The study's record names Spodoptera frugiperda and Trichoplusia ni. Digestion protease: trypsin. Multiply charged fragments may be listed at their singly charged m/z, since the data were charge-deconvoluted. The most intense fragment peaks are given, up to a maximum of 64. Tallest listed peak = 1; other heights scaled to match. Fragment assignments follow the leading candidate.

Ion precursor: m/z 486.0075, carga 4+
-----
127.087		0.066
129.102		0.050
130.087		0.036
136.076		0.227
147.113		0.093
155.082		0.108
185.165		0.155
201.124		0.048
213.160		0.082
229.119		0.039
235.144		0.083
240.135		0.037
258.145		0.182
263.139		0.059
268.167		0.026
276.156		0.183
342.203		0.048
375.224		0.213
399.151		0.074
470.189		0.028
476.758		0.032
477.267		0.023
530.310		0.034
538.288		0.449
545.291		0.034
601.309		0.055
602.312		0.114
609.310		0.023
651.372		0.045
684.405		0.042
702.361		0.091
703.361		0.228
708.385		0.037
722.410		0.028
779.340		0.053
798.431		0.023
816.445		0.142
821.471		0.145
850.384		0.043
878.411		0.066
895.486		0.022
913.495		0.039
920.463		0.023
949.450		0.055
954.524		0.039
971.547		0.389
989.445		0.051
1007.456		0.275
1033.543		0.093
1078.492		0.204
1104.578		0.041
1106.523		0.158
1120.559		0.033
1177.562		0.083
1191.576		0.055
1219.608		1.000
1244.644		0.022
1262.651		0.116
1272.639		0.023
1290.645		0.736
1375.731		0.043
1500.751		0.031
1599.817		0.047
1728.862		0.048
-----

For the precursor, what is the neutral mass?
The value is 1940.001 Da, the product of (m/z − 1.00728) and 4.

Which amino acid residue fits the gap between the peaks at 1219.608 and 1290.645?
Measured gap 71.037 versus residue mass 71.037: a match to alanine (A).

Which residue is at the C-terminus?
Lysine (K).

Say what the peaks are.
129.102 [y1-H2O] | 130.087 [y1-NH3] | 136.076 [imm. Y] | 147.113 [y1] | 185.165 [a2] | 201.124 [VE-CO internal] | 213.160 [b2] | 229.119 [VE internal] | 235.144 [YV-CO internal] | 258.145 [y2-H2O] | 263.139 [YV internal] | 276.156 [y2] | 342.203 [b3] | 375.224 [y3] | 399.151 [PDAD internal] | 470.189 [PDADA internal] | 538.288 [y4] | 651.372 [y5] | 684.405 [b6] | 722.410 [y6] | 821.471 [b7] | 1033.543 [b9] | 1104.578 [b10] | 1120.559 [y10] | 1219.608 [b11] | 1262.651 [a12] | 1272.639 [b12-H2O] | 1290.645 [b12] | 1500.751 [y13] | 1599.817 [y14] | 1728.862 [y15]

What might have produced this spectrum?
IVEVSRHPDADALYVEK [high, 99%]

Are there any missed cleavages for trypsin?
1 missed, following R6.

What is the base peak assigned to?
The peak at m/z 1219.608 is assigned to b11, which represents the first 11 residues (IVEVSRHPDAD), charge 1+.

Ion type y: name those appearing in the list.
y1, y2, y3, y4, y5, y6, y10, y13, y14 and y15.